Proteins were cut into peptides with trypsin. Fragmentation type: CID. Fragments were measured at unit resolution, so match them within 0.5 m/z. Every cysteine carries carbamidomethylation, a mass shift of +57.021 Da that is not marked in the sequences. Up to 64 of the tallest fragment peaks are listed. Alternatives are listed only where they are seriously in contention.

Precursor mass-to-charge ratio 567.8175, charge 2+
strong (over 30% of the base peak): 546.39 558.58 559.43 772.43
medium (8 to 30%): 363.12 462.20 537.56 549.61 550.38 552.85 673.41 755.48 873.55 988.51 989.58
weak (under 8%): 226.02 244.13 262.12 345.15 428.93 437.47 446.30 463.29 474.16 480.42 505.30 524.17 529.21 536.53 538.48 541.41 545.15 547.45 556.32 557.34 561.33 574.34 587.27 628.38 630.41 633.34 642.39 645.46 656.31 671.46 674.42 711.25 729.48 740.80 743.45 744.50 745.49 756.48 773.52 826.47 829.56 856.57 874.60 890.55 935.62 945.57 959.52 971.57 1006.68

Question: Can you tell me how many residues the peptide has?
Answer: Its length is 9 residues.

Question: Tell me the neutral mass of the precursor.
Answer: 1133.620 Da, obtained as 2 × (m/z − 1.00728).

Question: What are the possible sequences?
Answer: (carb)-RFVQVVTDK (fairly confident)

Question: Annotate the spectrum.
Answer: 244.13 is y2-H2O, 262.12 is y2, 363.12 is y3, 446.30 is b3, 462.20 is y4, 463.29 is y4 isotope, 556.32 is b4-H2O, 558.58 is prec-H2O++, 561.33 is y5, 574.34 is b4, 656.31 is b5-NH3, 673.41 is b5, 674.42 is b5 isotope, 755.48 is b6-NH3, 756.48 is b6-NH3 isotope, 772.43 is b6, 773.52 is b6 isotope, 873.55 is b7, 874.60 is b7 isotope, 971.57 is b8-NH3, 988.51 is b8, 989.58 is b8 isotope